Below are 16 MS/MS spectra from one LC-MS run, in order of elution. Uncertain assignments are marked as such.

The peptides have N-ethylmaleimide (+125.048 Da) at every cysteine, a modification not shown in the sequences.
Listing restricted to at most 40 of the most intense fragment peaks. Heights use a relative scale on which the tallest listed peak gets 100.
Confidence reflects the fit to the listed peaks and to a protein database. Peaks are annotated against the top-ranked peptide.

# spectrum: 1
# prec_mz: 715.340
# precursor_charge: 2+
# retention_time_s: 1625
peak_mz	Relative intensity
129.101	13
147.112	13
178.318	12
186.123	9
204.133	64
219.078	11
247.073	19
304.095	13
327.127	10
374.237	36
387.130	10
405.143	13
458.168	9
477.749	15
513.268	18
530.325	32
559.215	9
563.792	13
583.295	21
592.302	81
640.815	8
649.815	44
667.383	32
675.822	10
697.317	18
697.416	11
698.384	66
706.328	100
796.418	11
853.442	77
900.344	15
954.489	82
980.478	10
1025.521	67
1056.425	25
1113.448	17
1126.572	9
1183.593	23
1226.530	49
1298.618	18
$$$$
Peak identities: {"129.10": "y1-18", "147.11": "y1", "186.12": "y2-18", "204.13": "y2", "219.08": "a2", "247.07": "b2", "304.10": "b3", "374.24": "y4", "387.13": "b4-18", "405.14": "b4", "458.17": "b5-18", "477.75": "y10^2+", "513.27": "y11^2+", "530.33": "y6", "559.22": "b6-18", "563.79": "y12^2+", "583.30": "y13-18^2+", "592.30": "y13^2+", "640.82": "y14-18^2+", "649.82": "y14^2+", "667.38": "y7", "706.33": "precursor-18^2+", "796.42": "y8", "853.44": "y9", "900.34": "b9", "954.49": "y10", "1025.52": "y11", "1056.43": "b11", "1113.45": "b12", "1126.57": "y12", "1183.59": "y13", "1226.53": "b13", "1298.62": "y14"}
Leading candidate: MDGTATGEHGVGIGK
Estimated probability: 99%
Also possible: nothing close
Formula: C58H96N18O22S | Matched intensity: 88% | Bond coverage: 13 of 14 | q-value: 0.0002 | Observed mass: 1428.665 Da

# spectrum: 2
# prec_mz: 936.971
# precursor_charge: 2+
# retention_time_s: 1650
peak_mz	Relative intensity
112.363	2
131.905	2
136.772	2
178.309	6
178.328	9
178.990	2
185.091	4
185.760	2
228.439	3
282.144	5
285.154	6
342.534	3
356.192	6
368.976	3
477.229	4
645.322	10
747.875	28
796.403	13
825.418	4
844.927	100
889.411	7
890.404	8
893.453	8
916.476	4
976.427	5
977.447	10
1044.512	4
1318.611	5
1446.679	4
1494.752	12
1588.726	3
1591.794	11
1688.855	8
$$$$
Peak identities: {"185.09": "b2", "282.14": "b3", "747.88": "y12^2+", "796.40": "y13^2+", "844.93": "y14^2+", "893.45": "y15^2+", "916.48": "y7", "1044.51": "y8", "1494.75": "y12", "1591.79": "y13", "1688.86": "y14"}
Leading candidate: SPPPPPQQQPYQPQQR
Estimated probability: 90%
Also possible: nothing close
Formula: C83H125N25O25 | Matched intensity: 65% | Bond coverage: 6 of 15 | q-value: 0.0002 | Protein: Myosin-binding domain-containing protein (FGENESH: predicted gene_2.281, A0A0K3CDJ2) | Protein positions: 999-1014 | Observed mass: 1871.927 Da

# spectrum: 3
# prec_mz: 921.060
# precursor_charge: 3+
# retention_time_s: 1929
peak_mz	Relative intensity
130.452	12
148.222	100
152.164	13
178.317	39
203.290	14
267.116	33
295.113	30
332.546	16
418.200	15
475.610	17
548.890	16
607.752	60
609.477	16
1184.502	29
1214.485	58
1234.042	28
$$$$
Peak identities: {"267.12": "y5^2+", "295.11": "b2", "418.20": "y4", "607.75": "y12^2+", "1184.50": "y22^2+", "1214.49": "y12", "1234.04": "y23^2+"}
Leading candidate: MYVGEQQQQQAQQPSMGGHDDGADR
Estimated probability: 60%
Also possible: nothing close
Observed mass: 2760.158 Da

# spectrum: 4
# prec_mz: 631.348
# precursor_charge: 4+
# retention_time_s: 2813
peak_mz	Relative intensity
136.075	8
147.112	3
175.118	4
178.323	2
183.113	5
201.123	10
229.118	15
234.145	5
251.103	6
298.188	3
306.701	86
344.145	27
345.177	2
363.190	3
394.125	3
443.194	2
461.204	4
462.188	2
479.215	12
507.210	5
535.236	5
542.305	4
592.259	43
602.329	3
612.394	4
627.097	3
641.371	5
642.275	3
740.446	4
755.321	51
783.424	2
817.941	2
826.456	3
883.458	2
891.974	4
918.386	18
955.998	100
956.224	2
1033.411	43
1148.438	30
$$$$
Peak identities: {"175.12": "y1", "183.11": "internal-SI-18", "201.12": "internal-SI", "229.12": "internal-ID", "298.19": "y5-17^2+", "306.70": "y5^2+", "542.31": "b5", "612.39": "y5", "627.10": "precursor-17^4+", "641.37": "b6", "740.45": "b7", "783.42": "b22^3+", "817.94": "y15-17^2+", "826.46": "y15^2+", "883.46": "y16-17^2+", "891.97": "y16^2+", "956.00": "b18^2+"}
Leading candidate: ARSNIVVMAATNRPNSIDPALRR
Estimated probability: 90%
Also possible: nothing close
Formula: C105H184N38O32S | Matched intensity: 48% | Bond coverage: 6 of 22 | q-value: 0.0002 | Observed mass: 2521.363 Da

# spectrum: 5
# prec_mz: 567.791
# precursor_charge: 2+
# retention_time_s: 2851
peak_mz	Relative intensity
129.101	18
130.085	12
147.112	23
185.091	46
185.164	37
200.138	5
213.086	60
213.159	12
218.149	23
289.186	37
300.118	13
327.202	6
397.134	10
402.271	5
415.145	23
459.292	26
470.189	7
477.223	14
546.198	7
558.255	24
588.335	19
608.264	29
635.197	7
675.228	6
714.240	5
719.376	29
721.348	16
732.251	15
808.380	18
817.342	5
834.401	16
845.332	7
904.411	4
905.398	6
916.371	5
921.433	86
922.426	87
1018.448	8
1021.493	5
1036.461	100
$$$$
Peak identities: {"185.16": "a2", "213.16": "b2", "327.20": "b3", "477.22": "y4", "608.26": "y5", "721.35": "y6", "808.38": "y7", "904.41": "y8-18", "905.40": "y8-17", "922.43": "y8", "1021.49": "y9"}
Leading candidate: LVNSLMMNGR
Estimated probability: 99%
Also possible: nothing close
Formula: C46H83N15O14S2 | Matched intensity: 27% | Bond coverage: 6 of 9 | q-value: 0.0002 | Observed mass: 1133.567 Da

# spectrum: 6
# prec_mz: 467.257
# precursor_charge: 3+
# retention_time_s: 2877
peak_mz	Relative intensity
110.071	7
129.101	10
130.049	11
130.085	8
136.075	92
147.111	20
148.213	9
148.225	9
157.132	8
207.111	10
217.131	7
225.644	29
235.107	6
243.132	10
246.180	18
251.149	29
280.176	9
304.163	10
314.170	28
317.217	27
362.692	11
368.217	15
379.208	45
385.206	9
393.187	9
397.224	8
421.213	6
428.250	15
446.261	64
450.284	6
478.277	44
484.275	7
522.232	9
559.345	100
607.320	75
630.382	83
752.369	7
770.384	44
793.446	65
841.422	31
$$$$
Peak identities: {"110.07": "immonium H", "129.10": "y1-18", "130.09": "y1-17", "136.08": "immonium Y", "147.11": "y1", "207.11": "internal-YA-28", "235.11": "internal-YA", "243.13": "internal-LE", "246.18": "y2", "251.15": "b2", "280.18": "y5^2+", "304.16": "b5^2+", "314.17": "internal-ALE", "317.22": "y3", "379.21": "b3", "385.21": "internal-ALEA", "397.22": "y7^2+", "421.21": "b7^2+", "428.25": "y4-18", "446.26": "y4", "450.28": "a4", "478.28": "b4", "559.35": "y5", "607.32": "b5", "630.38": "y6", "752.37": "b6-18", "770.38": "b6", "793.45": "y7", "841.42": "b7"}
Leading candidate: LHQVEYALEAVK
Estimated probability: 99%
Also possible: nothing close
Formula: C64H102N16O19 | Matched intensity: 88% | Bond coverage: 10 of 11 | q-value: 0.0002 | Observed mass: 1398.749 Da

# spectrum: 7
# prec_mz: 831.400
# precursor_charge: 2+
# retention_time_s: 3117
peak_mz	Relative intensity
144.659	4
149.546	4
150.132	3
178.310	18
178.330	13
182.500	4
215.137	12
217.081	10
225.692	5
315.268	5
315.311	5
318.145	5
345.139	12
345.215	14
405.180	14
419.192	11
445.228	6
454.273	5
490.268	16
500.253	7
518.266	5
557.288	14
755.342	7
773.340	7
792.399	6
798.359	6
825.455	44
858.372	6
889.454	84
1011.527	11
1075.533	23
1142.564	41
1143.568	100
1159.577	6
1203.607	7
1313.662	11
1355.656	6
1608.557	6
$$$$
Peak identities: {"215.14": "a2", "345.14": "internal-SEQ", "445.23": "y8^2+", "518.27": "y4-18", "755.34": "b6-18", "773.34": "b6", "792.40": "y7", "825.46": "y8-64", "889.45": "y8", "1011.53": "y9-64", "1075.53": "y9", "1203.61": "y10", "1355.66": "y12-64"}
Leading candidate: EISEQWPGQAM[Oxidation]TLR
Estimated probability: 90%
Also possible: nothing close
Formula: C71H112N20O24S | Matched intensity: 41% | Bond coverage: 4 of 13 | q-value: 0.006 | Observed mass: 1660.785 Da

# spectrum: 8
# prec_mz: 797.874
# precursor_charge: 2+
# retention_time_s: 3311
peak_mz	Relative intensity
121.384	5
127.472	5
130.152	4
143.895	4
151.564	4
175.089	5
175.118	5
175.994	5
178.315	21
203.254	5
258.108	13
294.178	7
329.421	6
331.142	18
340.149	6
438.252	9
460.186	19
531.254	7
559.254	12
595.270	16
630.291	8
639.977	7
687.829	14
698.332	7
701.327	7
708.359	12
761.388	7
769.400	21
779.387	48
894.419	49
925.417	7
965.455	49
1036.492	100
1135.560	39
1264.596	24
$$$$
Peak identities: {"175.09": "a2", "258.11": "internal-QE", "294.18": "y2", "331.14": "b3", "460.19": "b4", "531.25": "a5", "559.25": "b5", "595.27": "y5", "630.29": "b6", "687.83": "y13-18^2+", "701.33": "b7", "708.36": "y6", "761.39": "y7-18", "779.39": "y7", "894.42": "y8", "965.46": "y9", "1036.49": "y10", "1135.56": "y11", "1264.60": "y12"}
Leading candidate: MAQEVAADALGDEFK
Estimated probability: 99%
Also possible: nothing close
Formula: C68H107N17O25S | Matched intensity: 79% | Bond coverage: 9 of 14 | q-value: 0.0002 | Observed mass: 1593.733 Da

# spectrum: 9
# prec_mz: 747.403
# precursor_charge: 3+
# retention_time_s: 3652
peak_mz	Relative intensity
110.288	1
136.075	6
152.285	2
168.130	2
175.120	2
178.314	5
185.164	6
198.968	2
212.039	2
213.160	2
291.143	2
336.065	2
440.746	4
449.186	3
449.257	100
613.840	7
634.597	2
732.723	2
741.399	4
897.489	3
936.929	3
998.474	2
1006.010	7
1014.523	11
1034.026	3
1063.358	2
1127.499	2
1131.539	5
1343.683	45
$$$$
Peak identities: {"175.12": "y1", "185.16": "a2", "213.16": "b2", "440.75": "y8-17^2+", "449.26": "y8^2+", "613.84": "y11^2+", "741.40": "precursor-18^3+", "1006.01": "y18-17^2+", "1014.52": "b9", "1343.68": "b12"}
Leading candidate: VIFATNRPDTLDPALMRPGR
Estimated probability: 60%
Also possible: nothing close
Observed mass: 2239.187 Da

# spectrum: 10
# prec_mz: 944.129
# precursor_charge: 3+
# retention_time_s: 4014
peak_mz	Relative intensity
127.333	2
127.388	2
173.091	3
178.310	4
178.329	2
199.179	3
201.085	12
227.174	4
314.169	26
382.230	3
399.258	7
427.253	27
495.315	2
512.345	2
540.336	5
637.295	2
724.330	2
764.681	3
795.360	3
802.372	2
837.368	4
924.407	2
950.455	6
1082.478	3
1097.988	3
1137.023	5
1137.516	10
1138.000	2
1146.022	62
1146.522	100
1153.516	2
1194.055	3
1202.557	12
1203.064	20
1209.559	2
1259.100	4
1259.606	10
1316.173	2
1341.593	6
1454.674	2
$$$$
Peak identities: {"173.09": "a2", "199.18": "internal-II-28", "201.09": "b2", "227.17": "internal-II", "314.17": "b3", "399.26": "a4", "427.25": "b4", "512.35": "a5", "540.34": "b5", "637.30": "y6", "724.33": "y7", "795.36": "y8", "924.41": "y9", "1082.48": "y11", "1137.02": "y23-18^2+", "1137.52": "y23-17^2+", "1146.02": "y23^2+", "1146.52": "y23^2+ isotope", "1153.52": "y12", "1194.06": "y24-17^2+", "1202.56": "y24^2+", "1203.06": "y24^2+ isotope", "1259.10": "y25^2+", "1259.61": "y25^2+ isotope", "1341.59": "y14", "1454.67": "y15"}
Leading candidate: AEIIIPASDISEHISTAGTEASGTSNMK
Estimated probability: 90%
Also possible: nothing close
Formula: C118H196N32O46S | Matched intensity: 89% | Bond coverage: 12 of 27 | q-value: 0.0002 | Observed mass: 2829.365 Da

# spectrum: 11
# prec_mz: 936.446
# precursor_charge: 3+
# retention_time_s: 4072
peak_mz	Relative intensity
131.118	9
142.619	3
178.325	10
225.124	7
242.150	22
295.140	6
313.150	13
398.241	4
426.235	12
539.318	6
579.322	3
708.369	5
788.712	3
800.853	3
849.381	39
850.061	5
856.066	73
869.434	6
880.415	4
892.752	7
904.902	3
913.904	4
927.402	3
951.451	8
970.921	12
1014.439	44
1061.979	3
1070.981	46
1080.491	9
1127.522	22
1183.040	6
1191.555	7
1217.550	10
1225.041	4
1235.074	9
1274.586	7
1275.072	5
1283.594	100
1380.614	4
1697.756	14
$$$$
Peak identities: {"225.12": "b2-17", "242.15": "b2", "295.14": "internal-QPS-18", "313.15": "internal-QPS", "398.24": "a4", "426.24": "b4", "539.32": "internal-PSQIL", "579.32": "y5", "708.37": "y6", "800.85": "y14^2+", "849.38": "y15^2+", "856.07": "y23^3+", "880.42": "y8", "904.90": "y16-18^2+", "913.90": "y16^2+", "951.45": "y9", "970.92": "y17^2+", "1014.44": "y18^2+", "1061.98": "y19-18^2+", "1070.98": "y19^2+", "1080.49": "y10", "1127.52": "y20^2+", "1183.04": "y21-17^2+", "1191.56": "y21^2+", "1217.55": "y11", "1235.07": "y22^2+", "1274.59": "y23-18^2+", "1275.07": "y23-17^2+", "1283.59": "y23^2+", "1380.61": "y12", "1697.76": "y15"}
Leading candidate: LQPSQILSNEPGYYHEAGDESFGIR
Estimated probability: 99%
Also possible: nothing close
Formula: C124H183N33O42 | Matched intensity: 91% | Bond coverage: 17 of 24 | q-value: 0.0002 | Observed mass: 2806.316 Da

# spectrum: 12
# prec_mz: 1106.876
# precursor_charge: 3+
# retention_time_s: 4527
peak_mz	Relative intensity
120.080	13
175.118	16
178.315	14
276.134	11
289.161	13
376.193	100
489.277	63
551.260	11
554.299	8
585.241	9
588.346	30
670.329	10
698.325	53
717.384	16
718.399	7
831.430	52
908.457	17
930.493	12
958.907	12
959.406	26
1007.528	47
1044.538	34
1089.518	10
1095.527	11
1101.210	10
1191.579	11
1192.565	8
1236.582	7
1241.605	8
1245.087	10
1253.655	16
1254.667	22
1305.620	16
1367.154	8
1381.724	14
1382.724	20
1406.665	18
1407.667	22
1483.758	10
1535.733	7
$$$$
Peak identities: {"120.08": "immonium F", "175.12": "y1", "276.13": "b5^2+", "289.16": "y2", "376.19": "y3", "489.28": "y4", "551.26": "b5", "588.35": "y5", "670.33": "a6", "698.33": "b6", "717.38": "y6", "831.43": "y7", "908.46": "b8", "930.49": "y8", "1007.53": "b9", "1044.54": "y9", "1101.21": "precursor-17^3+", "1191.58": "y10", "1253.66": "b11", "1254.67": "b11 isotope", "1305.62": "y11", "1381.72": "b12", "1382.72": "b12 isotope", "1406.67": "y12", "1407.67": "y12 isotope"}
Leading candidate: IGQDHFPLVVFQTGSGTQTNM[Oxidation]NVNEVISNR
Estimated probability: 99%
Also possible: nothing close
Formula: C142H224N42O48S | Matched intensity: 81% | Bond coverage: 18 of 29 | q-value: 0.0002 | Observed mass: 3317.606 Da

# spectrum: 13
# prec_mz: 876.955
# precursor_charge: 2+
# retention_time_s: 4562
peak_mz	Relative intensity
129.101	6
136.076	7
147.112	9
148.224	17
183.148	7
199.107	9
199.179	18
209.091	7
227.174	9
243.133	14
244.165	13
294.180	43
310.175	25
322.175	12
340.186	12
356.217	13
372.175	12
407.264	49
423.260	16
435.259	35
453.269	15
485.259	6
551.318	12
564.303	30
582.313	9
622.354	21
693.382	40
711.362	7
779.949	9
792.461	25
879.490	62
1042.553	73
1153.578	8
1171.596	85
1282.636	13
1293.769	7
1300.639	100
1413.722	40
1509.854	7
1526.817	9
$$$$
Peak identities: {"129.10": "y1-18", "136.08": "immonium Y", "147.11": "y1", "199.11": "a2", "199.18": "internal-LL-28", "209.09": "b2-18", "227.17": "internal-LL", "243.13": "internal-LE", "310.18": "y2", "322.18": "b3-18", "340.19": "b3", "356.22": "internal-LLE", "372.18": "internal-LEE", "423.26": "y3", "435.26": "b4-18", "453.27": "b4", "485.26": "internal-LLEE", "551.32": "y4", "564.30": "b5-18", "582.31": "b5", "622.35": "y5", "711.36": "b6", "792.46": "y7", "879.49": "y8", "1042.55": "y9", "1153.58": "y10-18", "1171.60": "y10", "1282.64": "y11-18", "1300.64": "y11", "1413.72": "y12", "1526.82": "y13"}
Leading candidate: EPLLEEYSVAAQIYK
Estimated probability: 99%
Also possible: nothing close
Formula: C81H125N17O26 | Matched intensity: 79% | Bond coverage: 12 of 14 | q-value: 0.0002 | Observed mass: 1751.895 Da

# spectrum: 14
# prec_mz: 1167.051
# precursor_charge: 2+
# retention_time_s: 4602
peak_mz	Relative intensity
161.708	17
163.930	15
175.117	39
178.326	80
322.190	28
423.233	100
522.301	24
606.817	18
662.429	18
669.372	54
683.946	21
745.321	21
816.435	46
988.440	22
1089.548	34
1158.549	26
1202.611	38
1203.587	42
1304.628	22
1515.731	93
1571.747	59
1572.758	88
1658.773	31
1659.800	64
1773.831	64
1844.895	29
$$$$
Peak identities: {"175.12": "y1", "322.19": "y2", "423.23": "y3", "522.30": "y4", "669.37": "y5", "745.32": "b8-17", "816.44": "y6", "1158.55": "precursor-17^2+", "1571.75": "y14", "1572.76": "y14 isotope", "1658.77": "y15"}
Leading candidate: GTLSMANSGPNTNGSQFFVTFR
Estimated probability: 90%
Also possible: nothing close
Formula: C101H153N29O33S | Matched intensity: 47% | Bond coverage: 8 of 21 | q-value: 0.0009 | Observed mass: 2332.087 Da

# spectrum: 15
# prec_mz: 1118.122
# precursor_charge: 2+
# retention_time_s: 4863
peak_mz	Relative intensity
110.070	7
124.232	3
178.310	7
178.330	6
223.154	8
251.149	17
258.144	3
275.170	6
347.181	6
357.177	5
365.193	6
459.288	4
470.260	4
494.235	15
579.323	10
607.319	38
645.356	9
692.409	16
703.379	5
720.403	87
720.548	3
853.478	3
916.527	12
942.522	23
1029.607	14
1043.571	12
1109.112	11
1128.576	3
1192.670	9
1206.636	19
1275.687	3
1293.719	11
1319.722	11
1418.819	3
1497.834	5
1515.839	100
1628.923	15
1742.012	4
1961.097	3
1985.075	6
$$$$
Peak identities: {"110.07": "immonium H", "223.15": "a2", "251.15": "b2", "258.14": "y2-17", "275.17": "y2", "347.18": "b3-18", "357.18": "internal-LNE", "365.19": "b3", "459.29": "y4", "470.26": "internal-LNEL", "494.24": "b4", "579.32": "a5", "607.32": "b5", "645.36": "y6", "692.41": "a6", "703.38": "b6-17", "720.40": "b6", "916.53": "b8", "942.52": "y9", "1029.61": "b9", "1043.57": "y10", "1109.11": "precursor-18^2+", "1192.67": "b10", "1206.64": "y11", "1293.72": "b11", "1319.72": "y12", "1497.83": "y14-18", "1515.84": "y14", "1628.92": "y15", "1742.01": "y16", "1985.08": "y18"}
Leading candidate: HLNELLPVIYTPTVGEAIQK
Estimated probability: 99%
Also possible: nothing close
Formula: C103H167N25O30 | Matched intensity: 94% | Bond coverage: 12 of 19 | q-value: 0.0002 | Observed mass: 2234.229 Da

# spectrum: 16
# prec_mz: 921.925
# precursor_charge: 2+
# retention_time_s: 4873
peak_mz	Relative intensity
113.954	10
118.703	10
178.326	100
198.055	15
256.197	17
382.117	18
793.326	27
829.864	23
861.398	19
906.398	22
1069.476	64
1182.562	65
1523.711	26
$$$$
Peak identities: {"793.33": "y6", "906.40": "y7", "1069.48": "y8", "1182.56": "y9", "1523.71": "y13"}
Leading candidate: STMGGNILYLCGM[Oxidation]VDK
Estimated probability: 90%
Also possible: nothing close
Formula: C78H127N19O26S3 | Matched intensity: 49% | Bond coverage: 5 of 15 | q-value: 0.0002 | Observed mass: 1841.835 Da

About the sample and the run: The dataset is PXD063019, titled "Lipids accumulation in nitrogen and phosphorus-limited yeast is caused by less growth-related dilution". Organisms in this study: Yarrowia lipolytica and Rhodotorula toruloides. Experimental condition: strain: IFO0880; material: cells; method: label-free data-dependent acquisition, Orbitrap Fusion Lumos. Digestion protease: trypsin. The fragments were produced by HCD.